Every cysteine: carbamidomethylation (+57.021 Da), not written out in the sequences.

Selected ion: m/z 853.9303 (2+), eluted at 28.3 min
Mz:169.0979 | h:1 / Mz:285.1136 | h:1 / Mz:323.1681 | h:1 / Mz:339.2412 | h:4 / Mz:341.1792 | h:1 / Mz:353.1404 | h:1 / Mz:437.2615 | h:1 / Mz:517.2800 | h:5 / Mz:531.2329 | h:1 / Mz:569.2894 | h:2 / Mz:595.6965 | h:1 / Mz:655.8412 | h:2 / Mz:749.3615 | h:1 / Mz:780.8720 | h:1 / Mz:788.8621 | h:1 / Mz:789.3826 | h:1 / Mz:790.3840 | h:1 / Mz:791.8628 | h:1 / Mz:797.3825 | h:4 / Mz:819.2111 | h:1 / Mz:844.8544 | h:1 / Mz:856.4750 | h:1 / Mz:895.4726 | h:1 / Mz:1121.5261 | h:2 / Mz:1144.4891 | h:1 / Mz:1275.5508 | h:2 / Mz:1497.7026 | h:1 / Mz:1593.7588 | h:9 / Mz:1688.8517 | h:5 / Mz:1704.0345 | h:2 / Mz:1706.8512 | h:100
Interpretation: LPGVSDGTSYGRPCLK
Confidence in the match: 0.90
Modified residues: only the fixed ones | Share of listed intensity explained: 78% | Bond coverage: 4 of 15 | Protein match: MmcQ/YjbR family DNA-binding protein (CCNA_03539, A0A0H3CBU8) | Location: 15-30 | Precursor neutral mass: 1705.846 Da
Labelled peaks:
Mz:169.0979 | h:1 | ann:? / Mz:285.1136 | h:1 | ann:? / Mz:323.1681 | h:1 | ann:? / Mz:339.2412 | h:4 | ann:? / Mz:341.1792 | h:1 | ann:? / Mz:353.1404 | h:1 | ann:? / Mz:437.2615 | h:1 | ann:? / Mz:517.2800 | h:5 | ann:y_4 / Mz:531.2329 | h:1 | ann:? / Mz:569.2894 | h:2 | ann:b_6 / Mz:595.6965 | h:1 | ann:? / Mz:655.8412 | h:2 | ann:? / Mz:749.3615 | h:1 | ann:? / Mz:780.8720 | h:1 | ann:b_15^2 / Mz:788.8621 | h:1 | ann:y_15-17^2 / Mz:789.3826 | h:1 | ann:? / Mz:790.3840 | h:1 | ann:? / Mz:791.8628 | h:1 | ann:? / Mz:797.3825 | h:4 | ann:y_15^2 / Mz:819.2111 | h:1 | ann:? / Mz:844.8544 | h:1 | ann:? / Mz:856.4750 | h:1 | ann:? / Mz:895.4726 | h:1 | ann:? / Mz:1121.5261 | h:2 | ann:y_10-17 / Mz:1144.4891 | h:1 | ann:? / Mz:1275.5508 | h:2 | ann:? / Mz:1497.7026 | h:1 | ann:? / Mz:1593.7588 | h:9 | ann:y_15 / Mz:1688.8517 | h:5 | ann:? / Mz:1704.0345 | h:2 | ann:? / Mz:1706.8512 | h:100 | ann:p

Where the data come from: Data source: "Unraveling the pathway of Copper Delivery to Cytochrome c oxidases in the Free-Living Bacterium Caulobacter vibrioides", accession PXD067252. The material is from Caulobacter vibrioides NA1000. Sample details: strain: NA1000; material: whole cells. Digestion was done with trypsin. MS used: timsTOF Pro.